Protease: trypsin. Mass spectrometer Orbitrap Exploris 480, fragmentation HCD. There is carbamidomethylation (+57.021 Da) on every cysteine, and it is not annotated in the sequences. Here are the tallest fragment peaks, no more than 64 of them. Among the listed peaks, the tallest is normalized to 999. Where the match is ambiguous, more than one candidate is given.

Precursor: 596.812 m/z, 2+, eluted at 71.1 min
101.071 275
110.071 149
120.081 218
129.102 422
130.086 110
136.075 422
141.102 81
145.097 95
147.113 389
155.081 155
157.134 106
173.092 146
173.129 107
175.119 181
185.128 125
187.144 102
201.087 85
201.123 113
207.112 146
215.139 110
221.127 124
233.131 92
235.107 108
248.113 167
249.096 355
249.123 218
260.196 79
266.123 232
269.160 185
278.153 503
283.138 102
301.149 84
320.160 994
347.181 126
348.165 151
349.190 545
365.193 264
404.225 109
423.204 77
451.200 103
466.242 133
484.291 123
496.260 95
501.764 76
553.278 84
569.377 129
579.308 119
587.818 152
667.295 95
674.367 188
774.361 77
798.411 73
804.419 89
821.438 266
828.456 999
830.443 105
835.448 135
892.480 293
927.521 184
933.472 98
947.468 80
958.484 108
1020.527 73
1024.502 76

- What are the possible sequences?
  ATQAFADEVLK (99%)

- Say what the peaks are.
  147.113 → y1
260.196 → y2
674.367 → y6
821.438 → y7
892.480 → y8
1020.527 → y9
173.092 → b2
301.149 → b3
129.102 → y1-H2O
130.086 → y1-NH3
804.419 → y7-NH3
501.764 → y9-H2O++
155.081 → b2-H2O
283.138 → b3-H2O
145.097 → a2
101.071 → imm(Q)
120.081 → imm(F)

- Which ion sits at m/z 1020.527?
  For m/z 1020.527, the assignment is y9: the last 9 residues (QAFADEVLK), charge 1+.

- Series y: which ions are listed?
  y1, y2, y6, y7, y8 and y9.